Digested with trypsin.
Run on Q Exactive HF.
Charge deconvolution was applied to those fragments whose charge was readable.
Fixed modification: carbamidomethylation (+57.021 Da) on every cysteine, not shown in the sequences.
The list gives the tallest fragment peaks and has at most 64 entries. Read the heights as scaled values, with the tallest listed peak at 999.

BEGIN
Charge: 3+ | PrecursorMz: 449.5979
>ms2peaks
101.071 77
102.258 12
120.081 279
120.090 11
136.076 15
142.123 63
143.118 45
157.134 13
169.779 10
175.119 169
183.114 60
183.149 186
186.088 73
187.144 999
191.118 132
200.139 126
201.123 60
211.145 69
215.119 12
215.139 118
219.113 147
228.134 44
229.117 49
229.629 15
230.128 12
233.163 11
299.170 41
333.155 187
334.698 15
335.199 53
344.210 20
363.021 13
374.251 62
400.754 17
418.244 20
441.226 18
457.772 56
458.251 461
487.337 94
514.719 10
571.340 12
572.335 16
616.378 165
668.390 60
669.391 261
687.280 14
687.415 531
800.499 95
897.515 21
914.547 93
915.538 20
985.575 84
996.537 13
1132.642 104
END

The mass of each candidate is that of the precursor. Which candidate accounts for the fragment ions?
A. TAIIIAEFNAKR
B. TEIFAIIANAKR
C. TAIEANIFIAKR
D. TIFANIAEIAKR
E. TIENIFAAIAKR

TIFANIAEIAKR, choice D. Looking at matched b and y ions, we get 2 for A, 2 for B, 3 for C, 13 for D and 5 for E.

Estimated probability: 0.99
Identified fragments:
ion	m/z
a_2	187.144
y_6	687.415
immonium F	120.081
int(FAN)	333.155
y_1	175.119
y_5	616.378
int(FA)	219.113
int(FA-CO)	191.118
int(AK)	200.139
b_2	215.139
y_10	1132.642
y_7	800.499
y_4	487.337
y_8	914.547
y_9	985.575
int(AN)	186.088
y_3	374.251
y_8++	457.772
int(NI)	228.134
int(ANI)	299.170
y_8-NH3	897.515
y_6++	344.210
y_7++	400.754